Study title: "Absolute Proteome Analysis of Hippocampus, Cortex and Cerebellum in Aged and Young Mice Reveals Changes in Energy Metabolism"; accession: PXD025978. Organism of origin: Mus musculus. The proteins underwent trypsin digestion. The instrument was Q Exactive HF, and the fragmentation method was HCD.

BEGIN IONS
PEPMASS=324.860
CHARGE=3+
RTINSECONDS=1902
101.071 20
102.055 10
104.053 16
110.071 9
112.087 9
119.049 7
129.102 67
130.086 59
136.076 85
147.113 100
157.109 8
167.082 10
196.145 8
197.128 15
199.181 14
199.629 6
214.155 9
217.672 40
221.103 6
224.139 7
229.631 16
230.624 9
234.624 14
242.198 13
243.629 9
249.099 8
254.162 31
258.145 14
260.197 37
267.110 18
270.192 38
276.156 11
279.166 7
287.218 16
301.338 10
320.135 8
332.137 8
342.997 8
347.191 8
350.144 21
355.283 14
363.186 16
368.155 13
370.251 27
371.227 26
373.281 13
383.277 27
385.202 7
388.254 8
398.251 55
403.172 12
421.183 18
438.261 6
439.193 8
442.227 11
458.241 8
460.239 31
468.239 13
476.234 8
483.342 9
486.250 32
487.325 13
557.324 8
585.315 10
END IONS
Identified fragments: 147.11 y1 +K | 260.20 y2 +I | 388.25 y3 +Q | 487.33 y4 +V | 438.26 y7(2+) +RMT | 254.16 b2 +PR | 385.20 b3 +M | 486.25 b4 +T | 243.63 b4(2+) | 585.32 b5 +V | 129.10 y1-H2O | 130.09 y1-NH3 | 371.23 y3-NH3 | 468.24 b4-H2O | 234.62 b4-H2O(2+) | 557.32 a5 | 101.07 Q immonium | 104.05 M immonium | 112.09 R-NH3 immonium
Proposed sequence: PRMTVQIK
Confidence in the match: 0.99
Modifications: none | Molecular formula: C42H77N13O11S | Theoretical neutral mass: 971.5586 Da | Intensity explained: 40% | Cleavages seen: 7 of 7 | Observed mass: 971.558 Da